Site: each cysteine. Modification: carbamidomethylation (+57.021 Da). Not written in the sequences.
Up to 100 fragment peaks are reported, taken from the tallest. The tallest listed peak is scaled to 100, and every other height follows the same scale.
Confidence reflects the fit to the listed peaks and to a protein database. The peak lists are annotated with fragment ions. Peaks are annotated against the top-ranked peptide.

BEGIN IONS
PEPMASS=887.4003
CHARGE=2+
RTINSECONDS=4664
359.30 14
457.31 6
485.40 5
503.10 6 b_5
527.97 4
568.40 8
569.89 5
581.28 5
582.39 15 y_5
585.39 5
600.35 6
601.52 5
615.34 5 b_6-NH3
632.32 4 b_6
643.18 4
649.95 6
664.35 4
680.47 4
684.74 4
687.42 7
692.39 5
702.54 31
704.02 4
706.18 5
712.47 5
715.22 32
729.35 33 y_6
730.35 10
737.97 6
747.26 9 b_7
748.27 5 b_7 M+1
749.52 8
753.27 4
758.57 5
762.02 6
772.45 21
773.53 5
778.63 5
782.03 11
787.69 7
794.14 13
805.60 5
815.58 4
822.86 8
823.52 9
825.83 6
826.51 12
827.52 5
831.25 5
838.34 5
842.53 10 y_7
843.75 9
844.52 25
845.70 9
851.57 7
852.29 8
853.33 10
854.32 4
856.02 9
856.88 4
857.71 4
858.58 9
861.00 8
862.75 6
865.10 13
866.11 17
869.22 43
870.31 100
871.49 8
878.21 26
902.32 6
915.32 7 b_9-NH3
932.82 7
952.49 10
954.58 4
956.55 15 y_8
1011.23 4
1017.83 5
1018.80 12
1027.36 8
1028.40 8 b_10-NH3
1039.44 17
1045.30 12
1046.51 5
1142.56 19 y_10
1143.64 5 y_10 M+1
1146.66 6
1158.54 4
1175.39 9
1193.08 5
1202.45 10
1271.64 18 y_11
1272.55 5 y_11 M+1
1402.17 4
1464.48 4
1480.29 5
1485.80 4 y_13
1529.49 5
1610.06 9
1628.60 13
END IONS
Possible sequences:
1. NSSDVEDANIFSNAYK [0.99]
Mods: none
Calculated monoisotopic mass: 1772.7853 Da
Error: +0.4 ppm
Share of listed intensity explained: 17%
Protein: Anaphase-promoting complex subunit 5 (APC5, Q08683)
Position in protein: 412-427
Taxon: Saccharomyces cerevisiae
Precursor neutral mass: 1772.786 Da
Residues whose order the peaks leave open: N1-S3, D4-V5, S12-K16

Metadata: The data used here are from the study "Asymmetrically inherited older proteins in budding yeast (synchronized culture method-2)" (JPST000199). Sampled organism(s): Saccharomyces cerevisiae. The sample: run type: fraction series; material: daughter cells; time: one synchronized cell cycle from virgin G1 cells; fraction: 2. Proteolysis was carried out with trypsin. Which instrument? LTQ Orbitrap. Fragment m/z values are accurate only to about 0.5.